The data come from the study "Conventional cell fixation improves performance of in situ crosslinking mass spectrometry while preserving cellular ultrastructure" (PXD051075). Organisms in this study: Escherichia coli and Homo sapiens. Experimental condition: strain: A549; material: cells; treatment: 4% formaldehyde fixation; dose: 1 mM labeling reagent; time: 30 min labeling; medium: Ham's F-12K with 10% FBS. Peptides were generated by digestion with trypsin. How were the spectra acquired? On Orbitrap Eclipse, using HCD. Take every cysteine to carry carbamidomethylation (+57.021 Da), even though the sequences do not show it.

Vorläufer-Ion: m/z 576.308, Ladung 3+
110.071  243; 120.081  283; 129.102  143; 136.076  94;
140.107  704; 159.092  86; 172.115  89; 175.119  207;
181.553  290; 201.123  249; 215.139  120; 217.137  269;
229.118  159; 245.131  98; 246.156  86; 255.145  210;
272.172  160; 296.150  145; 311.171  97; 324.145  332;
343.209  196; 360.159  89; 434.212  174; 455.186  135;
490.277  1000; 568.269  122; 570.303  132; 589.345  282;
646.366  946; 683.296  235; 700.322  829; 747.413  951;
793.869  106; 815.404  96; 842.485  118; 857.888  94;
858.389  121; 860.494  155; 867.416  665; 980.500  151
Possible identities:
* HWMLDK(+56.03)LTGVFAPR: probable, 90%
Modified residues: propionylation on K6 | Elemental formula: C81H123N21O19S | Intensity explained: 74% | Bond coverage: 12 of 13 | Neutral mass: 1725.902 Da | Order not shown by the fragments: H1-W2
Peak assignments: 110.071 = Imm-H | 120.081 = Imm-F | 159.092 = Imm-W | 175.119 = y1 | 201.123 = internal LD-CO | 215.139 = internal LT | 217.137 = internal ML-CO | 229.118 = internal LD | 245.131 = internal ML | 255.145 = y2-NH3 | 272.172 = y2 | 296.150 = a2 | 324.145 = b2 | 343.209 = y3 | 360.159 = internal MLD | 434.212 = b6²⁺ | 455.186 = b3 | 490.277 = y4 | 568.269 = b4 | 570.303 = precursor-H2O³⁺ | 589.345 = y5 | 646.366 = y6 | 683.296 = b5 | 747.413 = y7 | 842.485 = y8-H2O | 860.494 = y8 | 867.416 = b6 | 980.500 = b7